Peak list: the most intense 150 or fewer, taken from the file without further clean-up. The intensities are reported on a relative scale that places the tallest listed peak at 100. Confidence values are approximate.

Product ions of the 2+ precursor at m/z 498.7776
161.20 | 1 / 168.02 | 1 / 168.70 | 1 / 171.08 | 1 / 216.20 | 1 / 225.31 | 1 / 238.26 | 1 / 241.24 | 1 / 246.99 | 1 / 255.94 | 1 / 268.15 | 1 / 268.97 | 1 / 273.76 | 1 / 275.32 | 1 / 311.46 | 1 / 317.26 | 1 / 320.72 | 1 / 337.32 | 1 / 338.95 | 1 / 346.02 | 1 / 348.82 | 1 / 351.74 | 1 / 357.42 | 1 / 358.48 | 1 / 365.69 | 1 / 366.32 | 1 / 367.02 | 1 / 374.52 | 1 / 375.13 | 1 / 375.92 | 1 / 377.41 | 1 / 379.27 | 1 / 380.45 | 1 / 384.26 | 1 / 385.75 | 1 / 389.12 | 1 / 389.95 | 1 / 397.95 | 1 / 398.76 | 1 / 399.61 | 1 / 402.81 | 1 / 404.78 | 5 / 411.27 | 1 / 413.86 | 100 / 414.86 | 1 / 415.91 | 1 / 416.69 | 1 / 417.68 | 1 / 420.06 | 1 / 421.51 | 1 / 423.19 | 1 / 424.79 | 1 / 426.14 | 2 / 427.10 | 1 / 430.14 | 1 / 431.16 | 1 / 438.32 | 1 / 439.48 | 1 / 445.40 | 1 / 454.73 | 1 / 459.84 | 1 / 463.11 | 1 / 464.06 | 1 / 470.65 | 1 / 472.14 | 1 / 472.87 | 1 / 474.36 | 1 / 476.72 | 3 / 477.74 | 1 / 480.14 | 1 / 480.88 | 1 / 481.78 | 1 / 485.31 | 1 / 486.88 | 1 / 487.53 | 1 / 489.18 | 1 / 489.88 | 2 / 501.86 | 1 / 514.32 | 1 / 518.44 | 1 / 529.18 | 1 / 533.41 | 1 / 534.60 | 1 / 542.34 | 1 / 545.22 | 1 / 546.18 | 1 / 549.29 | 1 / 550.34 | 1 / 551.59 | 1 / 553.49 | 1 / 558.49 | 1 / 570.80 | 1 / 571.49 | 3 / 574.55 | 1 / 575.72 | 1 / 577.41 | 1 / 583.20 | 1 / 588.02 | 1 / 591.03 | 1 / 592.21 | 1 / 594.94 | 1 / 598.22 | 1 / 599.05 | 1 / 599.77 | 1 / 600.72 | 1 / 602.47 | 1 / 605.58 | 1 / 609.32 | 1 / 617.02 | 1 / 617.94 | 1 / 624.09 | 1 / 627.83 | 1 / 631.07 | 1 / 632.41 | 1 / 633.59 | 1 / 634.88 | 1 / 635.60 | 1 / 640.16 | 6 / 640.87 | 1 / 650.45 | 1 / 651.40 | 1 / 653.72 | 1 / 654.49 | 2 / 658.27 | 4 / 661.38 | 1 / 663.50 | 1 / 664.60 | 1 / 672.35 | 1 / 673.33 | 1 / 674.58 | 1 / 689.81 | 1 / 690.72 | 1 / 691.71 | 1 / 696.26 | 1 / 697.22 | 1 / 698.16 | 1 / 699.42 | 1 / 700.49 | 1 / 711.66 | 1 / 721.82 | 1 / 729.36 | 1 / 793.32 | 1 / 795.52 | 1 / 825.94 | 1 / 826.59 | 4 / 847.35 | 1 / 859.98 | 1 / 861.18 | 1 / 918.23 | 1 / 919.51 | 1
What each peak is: 571.49 (y_7), 658.27 (y_8 +S), 826.59 (y_10 +PA), 413.86 (y_10^2), 640.16 (y_8-H2O), 404.78 (y_10-H2O^2)
Peptide call: GLPASPGAAAGK
Reliability: 90%
Runners-up: -
Modifications: none
Formula: C43H73N13O14
Theoretical neutral mass: 995.5400 Da
Mass error: +0.7 ppm
Matched intensity: 68%
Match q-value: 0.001
Protein: Pyruvate, phosphate dikinase (ppdK, A0A136WJ78)
Taxon: Anaerotignum neopropionicum
Residues whose order the peaks leave open: G1-L2, P3-A4, P6-K12

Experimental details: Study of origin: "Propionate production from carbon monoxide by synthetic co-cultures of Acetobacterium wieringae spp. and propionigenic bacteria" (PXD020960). Species in the dataset: Acetobacterium wieringae and Anaerotignum neopropionicum DSM 3847. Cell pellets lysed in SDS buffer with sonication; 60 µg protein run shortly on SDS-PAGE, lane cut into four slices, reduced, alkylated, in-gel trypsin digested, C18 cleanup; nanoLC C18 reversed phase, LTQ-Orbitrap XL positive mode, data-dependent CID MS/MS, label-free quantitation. The digest was prepared with trypsin. Method used for fragmentation: CID. Expect fragment mass errors of up to 0.5 m/z.